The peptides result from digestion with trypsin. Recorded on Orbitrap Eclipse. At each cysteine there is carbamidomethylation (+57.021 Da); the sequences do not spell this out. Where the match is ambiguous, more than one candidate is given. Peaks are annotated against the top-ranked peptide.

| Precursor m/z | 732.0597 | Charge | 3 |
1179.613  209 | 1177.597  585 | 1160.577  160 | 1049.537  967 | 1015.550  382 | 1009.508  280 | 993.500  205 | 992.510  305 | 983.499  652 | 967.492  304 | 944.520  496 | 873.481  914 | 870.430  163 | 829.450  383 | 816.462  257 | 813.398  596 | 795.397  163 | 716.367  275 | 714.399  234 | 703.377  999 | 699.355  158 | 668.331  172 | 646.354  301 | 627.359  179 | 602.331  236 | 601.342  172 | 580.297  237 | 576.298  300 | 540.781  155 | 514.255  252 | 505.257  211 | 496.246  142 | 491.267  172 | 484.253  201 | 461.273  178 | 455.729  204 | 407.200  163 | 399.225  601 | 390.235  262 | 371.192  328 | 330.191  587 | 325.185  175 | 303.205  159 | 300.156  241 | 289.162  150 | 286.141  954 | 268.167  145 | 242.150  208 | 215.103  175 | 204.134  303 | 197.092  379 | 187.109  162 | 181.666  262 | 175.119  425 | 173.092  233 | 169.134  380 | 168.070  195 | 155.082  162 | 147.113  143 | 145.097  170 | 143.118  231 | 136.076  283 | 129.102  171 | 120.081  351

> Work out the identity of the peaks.
y1 +K 147.113
y2 +G 204.134
y3 +V 303.205
y4 +S 390.235
y5 +A 461.273
y7 +NA 646.354
y8 +G 703.377
y9 +L 816.462
y10 +G 873.481
y11 +A 944.520
y12 +A 1015.550
b3 +GLP 268.167
b4 +G 325.185
b8 699.355
b12 983.499
b14 +PV 1179.613
y1-H2O 129.102
y2-NH3 187.109
a2 143.118
VAA internal 242.150

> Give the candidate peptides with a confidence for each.
GLPGLGGM(ox)LGGGPVAAGLGNAASVGK, very strong

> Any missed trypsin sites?
No missed cleavages.